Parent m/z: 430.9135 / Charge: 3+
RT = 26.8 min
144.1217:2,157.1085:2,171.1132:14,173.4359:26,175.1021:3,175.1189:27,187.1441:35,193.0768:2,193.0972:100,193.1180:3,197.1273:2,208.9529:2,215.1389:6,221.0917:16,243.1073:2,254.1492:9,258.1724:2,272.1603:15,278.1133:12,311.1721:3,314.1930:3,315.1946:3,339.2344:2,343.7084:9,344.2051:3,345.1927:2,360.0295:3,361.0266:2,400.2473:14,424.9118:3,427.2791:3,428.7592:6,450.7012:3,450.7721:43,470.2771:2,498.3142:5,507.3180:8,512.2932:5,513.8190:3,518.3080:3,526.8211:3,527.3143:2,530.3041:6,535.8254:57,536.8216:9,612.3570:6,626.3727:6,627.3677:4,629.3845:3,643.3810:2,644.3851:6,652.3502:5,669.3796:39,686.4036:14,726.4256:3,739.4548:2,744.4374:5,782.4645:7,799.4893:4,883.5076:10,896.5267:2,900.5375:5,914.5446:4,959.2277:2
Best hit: GYGITIGNALRR - high
Modified residues: none
Chemical formula: C56H95N19O16
Calculated mass: 1289.7204 Da
Bond coverage: 8 of 11
Protein: DNA-directed RNA polymerase subunit alpha (rpoA, Q18CI5)
Position in protein: 31-42
Taxon: Clostridioides difficile
Neutral mass: 1289.719 Da
Interpreted peaks:
144.1217:2 "?",157.1085:2 "y1-H2O",171.1132:14 "int(GI)",173.4359:26 "?",175.1021:3 "?",175.1189:27 "y1",187.1441:35 "int(IT-CO)",193.0768:2 "?",193.0972:100 "a2",193.1180:3 "?",197.1273:2 "int(IT-H2O)",208.9529:2 "?",215.1389:6 "int(IT)",221.0917:16 "b2",243.1073:2 "int(GNA)",254.1492:9 "int(GIT-H2O)",258.1724:2 "y4++",272.1603:15 "int(GIT)",278.1133:12 "b3",311.1721:3 "?",314.1930:3 "y2-NH3",315.1946:3 "y5++",339.2344:2 "?",343.7084:9 "y6++",344.2051:3 "?",345.1927:2 "?",360.0295:3 "?",361.0266:2 "?",400.2473:14 "y7++",424.9118:3 "prec-H2O+++",427.2791:3 "y3-NH3",428.7592:6 "?",450.7012:3 "?",450.7721:43 "y8++",470.2771:2 "?",498.3142:5 "y4-NH3",507.3180:8 "y9++",512.2932:5 "?",513.8190:3 "?",518.3080:3 "?",526.8211:3 "y10-H2O++",527.3143:2 "y10-NH3++",530.3041:6 "?",535.8254:57 "y10++",536.8216:9 "?",612.3570:6 "y5-NH3",626.3727:6 "?",627.3677:4 "?",629.3845:3 "y5",643.3810:2 "?",644.3851:6 "?",652.3502:5 "?",669.3796:39 "y6-NH3",686.4036:14 "y6",726.4256:3 "?",739.4548:2 "?",744.4374:5 "?",782.4645:7 "y7-NH3",799.4893:4 "y7",883.5076:10 "y8-NH3",896.5267:2 "?",900.5375:5 "y8",914.5446:4 "?",959.2277:2 "?"

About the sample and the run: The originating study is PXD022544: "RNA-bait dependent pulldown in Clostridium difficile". The sample derives from Clostridioides difficile 630. Recorded for this sample: strain: 630; material: cell lysate; extract: RNA-bait pull-down eluate (streptavidin beads). For digestion, trypsin was used. These are HCD spectra acquired on Orbitrap Fusion.